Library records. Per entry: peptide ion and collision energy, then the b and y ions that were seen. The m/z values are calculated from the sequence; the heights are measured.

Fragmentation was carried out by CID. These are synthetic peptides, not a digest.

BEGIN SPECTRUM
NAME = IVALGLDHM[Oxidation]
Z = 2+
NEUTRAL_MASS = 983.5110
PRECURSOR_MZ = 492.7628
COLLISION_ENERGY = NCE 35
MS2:
166.053(2) = y1
213.160(34) = b2
284.197(25) = b3
303.112(3) = y2
386.687(9) = y7^2
397.281(25) = b4
418.139(11) = y3
436.221(5) = y8^2
454.302(9) = b5
531.223(10) = y4
567.386(7) = b6
588.245(63) = y5
682.413(2) = b7
701.329(23) = y6
772.366(100) = y7
819.472(5) = b8
871.434(3) = y8
END SPECTRUM

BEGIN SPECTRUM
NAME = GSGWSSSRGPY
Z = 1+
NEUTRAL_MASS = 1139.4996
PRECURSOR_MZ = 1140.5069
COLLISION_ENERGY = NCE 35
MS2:
336.155(1) = y3
388.162(1) = b4
475.194(11) = b5
492.257(5) = y4
562.226(5) = b6
579.289(9) = y5
649.258(5) = b7
666.321(9) = y6
753.353(3) = y7
805.359(100) = b8
862.380(26) = b9
959.433(22) = b10
996.453(13) = y9
END SPECTRUM

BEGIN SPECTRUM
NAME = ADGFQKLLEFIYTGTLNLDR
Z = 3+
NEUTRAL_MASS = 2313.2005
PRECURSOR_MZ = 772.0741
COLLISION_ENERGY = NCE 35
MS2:
290.146(12) = y2
366.206(1) = y6^2
391.161(1) = b4
394.717(1) = y7^2
403.230(9) = y3
437.245(2) = b8^2
445.241(8) = y8^2
501.766(4) = b9^2
517.273(100) = y4
519.220(10) = b5
526.772(19) = y9^2
575.301(50) = b10^2
583.314(6) = y10^2
630.357(32) = y5
631.843(54) = b11^2
647.315(12) = b6
656.848(14) = y11^2
713.374(60) = b12^2
721.370(7) = y12^2
731.405(37) = y6
760.399(52) = b7
763.898(16) = b13^2
777.912(1) = y13^2
788.426(96) = y7
792.409(8) = b14^2
834.454(22) = y14^2
842.933(33) = b15^2
873.483(14) = b8
889.474(41) = y8
898.501(6) = y15^2
899.475(36) = b16^2
956.496(18) = b17^2
962.531(2) = y16^2
1002.525(13) = b9
1013.038(45) = b18^2
1036.065(28) = y17^2
1052.537(56) = y9
1064.575(2) = y18^2
1070.552(19) = b19^2
1149.594(27) = b10
1165.621(4) = y10
1262.678(26) = b11
1312.690(2) = y11
1425.741(5) = b12
END SPECTRUM

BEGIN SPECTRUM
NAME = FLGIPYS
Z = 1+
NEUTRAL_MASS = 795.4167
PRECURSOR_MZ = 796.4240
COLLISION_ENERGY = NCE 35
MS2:
261.160(18) = b2
269.113(4) = y2
318.181(8) = b3
366.166(100) = y3
431.265(13) = b4
479.250(2) = y4
528.318(4) = b5
691.381(14) = b6
END SPECTRUM

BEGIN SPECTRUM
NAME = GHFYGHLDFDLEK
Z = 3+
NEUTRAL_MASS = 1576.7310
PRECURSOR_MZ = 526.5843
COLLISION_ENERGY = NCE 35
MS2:
195.088(13) = b2
342.156(4) = b3
350.154(14) = b6^2
389.239(10) = y3
406.696(7) = b7^2
440.227(2) = y7^2
464.209(7) = b8^2
504.266(1) = y4
505.219(2) = b4
508.756(6) = y8^2
537.743(6) = b9^2
562.241(2) = b5
595.257(24) = b10^2
618.798(17) = y10^2
651.335(13) = y5
692.333(100) = y11^2
699.300(9) = b6
716.320(12) = b12^2
766.362(17) = y6
879.446(12) = y7
1073.526(2) = y9
1074.479(1) = b9
END SPECTRUM

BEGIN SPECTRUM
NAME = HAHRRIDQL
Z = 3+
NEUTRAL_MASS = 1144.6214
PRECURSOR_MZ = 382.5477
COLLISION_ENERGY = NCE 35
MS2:
132.102(2) = y1
209.103(4) = b2
260.160(7) = y2
329.686(7) = b5^2
400.741(2) = y6^2
443.741(100) = b7^2
469.270(11) = y7^2
504.789(19) = y8^2
507.771(25) = b8^2
END SPECTRUM

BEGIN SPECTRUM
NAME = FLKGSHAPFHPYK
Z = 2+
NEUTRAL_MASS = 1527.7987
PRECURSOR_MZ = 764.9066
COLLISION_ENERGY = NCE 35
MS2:
261.160(7) = b2
310.176(5) = y2
371.206(2) = b7^2
389.255(12) = b3
394.708(1) = y6^2
407.229(38) = y3
419.732(4) = b8^2
430.227(5) = y7^2
446.276(10) = b4
493.266(4) = b9^2
498.756(1) = y8^2
533.308(5) = b5
544.288(6) = y4
561.796(11) = b10^2
570.783(7) = y10^2
610.322(13) = b11^2
634.830(49) = y11^2
670.367(29) = b6
691.356(40) = y5
741.404(63) = b7
788.409(50) = y6
859.446(24) = y7
985.525(12) = b9
996.505(18) = y8
1083.537(13) = y9
1122.584(100) = b10
1140.558(51) = y10
1268.653(6) = y11
1381.738(2) = y12
1382.700(4) = b12
END SPECTRUM

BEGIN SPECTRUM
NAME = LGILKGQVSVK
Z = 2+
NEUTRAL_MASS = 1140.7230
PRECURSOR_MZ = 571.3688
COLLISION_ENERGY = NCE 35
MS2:
246.181(4) = y2
284.197(33) = b3
333.213(10) = y3
373.232(4) = y7^2
397.281(13) = b4
429.774(18) = y8^2
432.282(7) = y4
448.782(2) = b9^2
486.316(18) = y9^2
498.316(2) = b10^2
514.827(30) = y10^2
525.376(7) = b5
560.340(4) = y5
582.397(3) = b6
617.362(100) = y6
710.456(4) = b7
745.457(60) = y7
809.524(11) = b8
858.541(31) = y8
896.556(9) = b9
971.625(2) = y9
995.625(17) = b10
END SPECTRUM

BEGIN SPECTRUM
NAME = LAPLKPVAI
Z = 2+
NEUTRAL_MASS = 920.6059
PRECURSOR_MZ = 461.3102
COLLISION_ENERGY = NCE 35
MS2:
185.128(3) = b2
369.250(100) = y7^2
395.265(1) = b4
404.768(2) = y8^2
737.492(7) = y7
790.519(2) = b8
END SPECTRUM